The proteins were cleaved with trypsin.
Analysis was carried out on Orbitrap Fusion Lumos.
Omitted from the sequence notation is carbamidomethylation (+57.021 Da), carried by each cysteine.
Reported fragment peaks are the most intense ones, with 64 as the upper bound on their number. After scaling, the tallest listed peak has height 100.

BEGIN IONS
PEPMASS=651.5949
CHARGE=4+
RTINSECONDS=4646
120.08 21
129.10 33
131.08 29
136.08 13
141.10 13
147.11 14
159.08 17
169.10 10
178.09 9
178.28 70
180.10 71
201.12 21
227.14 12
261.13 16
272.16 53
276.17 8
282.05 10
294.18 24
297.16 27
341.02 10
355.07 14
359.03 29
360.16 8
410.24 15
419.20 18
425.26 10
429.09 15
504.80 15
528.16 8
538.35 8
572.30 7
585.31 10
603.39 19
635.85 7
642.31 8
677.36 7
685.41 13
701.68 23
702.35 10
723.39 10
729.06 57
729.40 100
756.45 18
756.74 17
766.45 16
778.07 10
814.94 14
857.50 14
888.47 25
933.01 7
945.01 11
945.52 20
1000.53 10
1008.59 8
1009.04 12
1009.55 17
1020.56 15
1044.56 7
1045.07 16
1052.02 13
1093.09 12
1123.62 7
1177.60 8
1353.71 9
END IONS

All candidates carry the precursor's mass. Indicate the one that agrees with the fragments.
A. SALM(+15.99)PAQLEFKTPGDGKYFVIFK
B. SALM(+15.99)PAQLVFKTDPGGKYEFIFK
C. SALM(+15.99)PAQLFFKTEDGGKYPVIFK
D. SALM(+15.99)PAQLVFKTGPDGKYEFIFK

The answer is C.

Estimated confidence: firm, 99%
Ion assignments:
147.11  y1
294.18  y2
603.39  y5
766.45  y6
1008.59  y9
504.80  y9++
1123.62  y10
1353.71  y12
677.36  y12++
814.94  y14++
888.47  y15++
945.01  y16++
1009.04  y17++
1044.56  y18++
1093.09  y19++
729.06  y19+++
778.07  y20+++
159.08  b2
272.16  b3
419.20  b4
129.10  y1-H2O
276.17  y2-H2O
1000.53  y17-NH3++
131.08  a2
297.16  internal-PAQ
410.24  internal-PAQL
120.08  immonium F
136.08  immonium Y
729.40  y19+++ iso1
945.52  y16++ iso1
1009.55  y17++ iso1
1045.07  y18++ iso1